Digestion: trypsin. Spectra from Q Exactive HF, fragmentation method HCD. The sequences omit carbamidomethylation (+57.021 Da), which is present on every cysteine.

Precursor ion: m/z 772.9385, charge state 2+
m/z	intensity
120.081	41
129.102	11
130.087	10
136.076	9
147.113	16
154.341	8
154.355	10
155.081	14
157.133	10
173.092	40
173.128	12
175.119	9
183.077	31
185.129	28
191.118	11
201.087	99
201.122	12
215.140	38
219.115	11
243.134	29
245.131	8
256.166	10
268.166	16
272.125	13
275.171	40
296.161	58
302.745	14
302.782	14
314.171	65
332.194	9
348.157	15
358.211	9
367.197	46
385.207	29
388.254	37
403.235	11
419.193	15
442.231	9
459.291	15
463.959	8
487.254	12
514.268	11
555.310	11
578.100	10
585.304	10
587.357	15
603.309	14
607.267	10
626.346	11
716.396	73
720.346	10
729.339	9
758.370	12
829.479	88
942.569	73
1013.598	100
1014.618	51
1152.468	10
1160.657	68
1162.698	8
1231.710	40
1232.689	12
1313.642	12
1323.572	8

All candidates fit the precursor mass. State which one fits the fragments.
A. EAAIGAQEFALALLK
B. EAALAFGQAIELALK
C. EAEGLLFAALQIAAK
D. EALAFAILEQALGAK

EALAFAILEQALGAK (D). Ion types: b and y; matched: 7 for A, 7 for B, 2 for C and 15 for D.

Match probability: 99%
Fragment annotation: 147.113 y1; 275.171 y3; 388.254 y4; 459.291 y5; 587.357 y6; 942.569 y9; 1013.598 y10; 1160.657 y11; 1231.710 y12; 201.087 b2; 314.171 b3; 385.207 b4; 603.309 b6; 716.396 b7; 829.479 b8; 129.102 y1-H2O; 130.087 y1-NH3; 201.122 y2-NH3; 183.077 b2-H2O; 296.161 b3-H2O; 367.197 b4-H2O; 514.268 b5-H2O; 585.304 b6-H2O; 173.092 a2; 157.133 internal AL-CO; 185.129 internal AL; 215.140 internal LE-CO; 243.134 internal LE; 256.166 internal ALA; 332.194 internal LAF; 403.235 internal ALAF; 442.231 internal LEQA; 120.081 immonium F